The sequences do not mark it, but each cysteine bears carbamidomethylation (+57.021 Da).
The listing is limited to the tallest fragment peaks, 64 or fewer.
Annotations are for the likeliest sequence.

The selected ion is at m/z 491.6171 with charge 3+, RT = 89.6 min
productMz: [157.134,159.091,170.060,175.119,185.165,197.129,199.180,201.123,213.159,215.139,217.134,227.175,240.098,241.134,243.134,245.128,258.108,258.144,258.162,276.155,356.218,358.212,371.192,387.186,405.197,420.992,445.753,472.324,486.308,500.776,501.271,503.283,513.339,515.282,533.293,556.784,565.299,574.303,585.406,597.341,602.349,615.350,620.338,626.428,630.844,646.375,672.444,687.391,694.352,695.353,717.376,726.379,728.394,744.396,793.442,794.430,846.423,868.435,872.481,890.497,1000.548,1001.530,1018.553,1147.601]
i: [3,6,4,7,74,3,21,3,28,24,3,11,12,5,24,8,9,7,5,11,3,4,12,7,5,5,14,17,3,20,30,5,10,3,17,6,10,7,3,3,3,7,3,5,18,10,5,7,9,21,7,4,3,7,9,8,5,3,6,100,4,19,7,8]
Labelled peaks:
185.165,a2
199.180,int(LL-CO)
213.159,b2
215.139,int(LE-CO)
217.134,int(PF-CO)
227.175,int(LL)
240.098,int(EQ-H2O)
243.134,int(LE)
245.128,int(PF)
258.108,int(EQ)
258.144,y2-H2O
276.155,y2
356.218,int(LLE)
358.212,int(PFI)
371.192,int(LEQ)
387.186,y3-H2O
405.197,y3
445.753,y7++
486.308,int(PFIK)
500.776,y8-H2O++
501.271,y8-NH3++
515.282,y4-H2O
533.293,y4
565.299,y9-H2O++
574.303,y9++
615.350,int(PFIKE)
630.844,y10++
646.375,y5
687.391,y11++
744.396,int(PFIKEE)
793.442,y6
872.481,y7-H2O
890.497,y7
1000.548,y8-H2O
1001.530,y8-NH3
1018.553,y8
1147.601,y9
Best match: VLLEQPFIKEEK - secure
Formula: C69H113N15O20 | Explained intensity: 78% | From protein: Elongation factor Ts (tsf, O66930) | Protein positions: 252-263 | Precursor neutral mass: 1471.829 Da

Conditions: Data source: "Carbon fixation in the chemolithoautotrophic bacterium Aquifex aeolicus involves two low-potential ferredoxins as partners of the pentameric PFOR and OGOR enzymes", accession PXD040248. The biological material was derived from Aquifex aeolicus. Recorded for this sample: strain: VF5; material: cells; medium: SME mineral medium with thiosulfate under H2/CO2; time: late exponential phase; extract: total protein extract (5% SDS), S-Trap digestion. The protein sample was treated with trypsin for digestion. Acquired on Q Exactive with HCD.